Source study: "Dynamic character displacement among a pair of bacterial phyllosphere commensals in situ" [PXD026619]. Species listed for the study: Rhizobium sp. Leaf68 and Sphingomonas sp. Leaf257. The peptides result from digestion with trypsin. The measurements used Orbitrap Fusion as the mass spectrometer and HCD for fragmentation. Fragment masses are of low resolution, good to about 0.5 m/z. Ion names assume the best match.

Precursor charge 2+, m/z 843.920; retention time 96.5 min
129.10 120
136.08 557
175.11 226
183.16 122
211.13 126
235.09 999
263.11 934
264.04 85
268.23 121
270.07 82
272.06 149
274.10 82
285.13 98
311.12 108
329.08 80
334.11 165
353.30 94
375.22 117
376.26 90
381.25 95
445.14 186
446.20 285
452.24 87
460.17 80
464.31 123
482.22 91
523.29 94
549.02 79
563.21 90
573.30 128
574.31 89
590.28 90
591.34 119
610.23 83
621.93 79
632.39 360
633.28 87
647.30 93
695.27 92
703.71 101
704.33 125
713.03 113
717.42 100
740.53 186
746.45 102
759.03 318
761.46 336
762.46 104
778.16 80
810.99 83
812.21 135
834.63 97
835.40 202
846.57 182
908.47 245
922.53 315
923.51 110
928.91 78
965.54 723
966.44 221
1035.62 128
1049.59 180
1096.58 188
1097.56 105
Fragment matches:
- 175.11: y1
- 274.10: y2
- 375.22: y3
- 446.20: y4
- 632.39: y5
- 761.46: y6
- 965.54: y8
- 1096.58: y9
- 549.02: y9++
- 713.03: y13++
- 263.11: b2
- 376.26: b3
- 591.34: b6
- 573.30: b6-H2O
- 704.33: b7-H2O
- 235.09: a2
- 908.47: y7 or b9-H2O
- 136.08: Imm-Y
- 633.28: y5 iso1
- 762.46: y6 iso1
- 966.44: y8 iso1
- 1097.56: y9 iso1
Candidates, best first:
* VYLGGTMGFEWATVR | very high
Modifications: none | Formula: C78H115N19O21S | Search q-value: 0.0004 | Measured neutral mass: 1685.825 Da | Residues whose order the peaks leave open: V1-Y2, G4-T6, G8-F9